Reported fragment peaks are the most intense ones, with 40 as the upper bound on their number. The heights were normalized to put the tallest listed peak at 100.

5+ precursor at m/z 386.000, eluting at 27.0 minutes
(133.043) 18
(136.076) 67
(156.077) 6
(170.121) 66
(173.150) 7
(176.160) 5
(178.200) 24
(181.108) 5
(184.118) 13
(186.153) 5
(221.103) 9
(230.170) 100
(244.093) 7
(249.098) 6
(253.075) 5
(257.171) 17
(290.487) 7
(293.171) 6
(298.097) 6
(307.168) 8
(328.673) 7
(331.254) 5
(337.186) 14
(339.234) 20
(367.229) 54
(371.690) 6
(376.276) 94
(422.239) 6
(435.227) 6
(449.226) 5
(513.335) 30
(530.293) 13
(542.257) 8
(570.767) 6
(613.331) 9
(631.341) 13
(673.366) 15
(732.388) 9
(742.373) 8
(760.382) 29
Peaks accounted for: {"376.276": "y1 +K[+229.1629]", "513.335": "y2 +H", "257.171": "y2^2", "673.366": "y3 +C[+57.0215]", "337.186": "y3^2", "422.239": "y5^2 +GL", "367.229": "b1 +[+229.1629]-H", "184.118": "b1^2", "530.293": "b2 +Y", "631.341": "b3 +T", "760.382": "b4 +E", "449.226": "b5^2 +H", "542.257": "b7^2 +AD", "570.767": "b8^2 +G", "328.673": "y3-17^2", "613.331": "b3-18", "307.168": "b3-18^2", "742.373": "b4-18", "371.690": "b4-18^2", "339.234": "a1", "732.388": "a4", "244.093": "int. ADG", "298.097": "int. C[+57.0215]H", "133.043": "Imm-C(cam)", "136.076": "Imm-Y", "230.170": "whole tag"}
Proposed sequence: [+229.1629]-HYTEHADGLC[+57.0215]HK[+229.1629]
ID confidence: 0.99
Chemical formula: C78[13C]8H130N22[15N]2O24S | Matched intensity: 78% | Cleavages seen: 10 of 11 | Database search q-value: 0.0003 | From protein: Tyrosine-protein kinase Yes (Yes1, Q04736) | Protein positions: 237-248 | Species: Mus musculus | Measured neutral mass: 1924.964 Da

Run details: Source species: Mus musculus. The protease used was trypsin. Spectra from Orbitrap Fusion Lumos, fragmentation method HCD.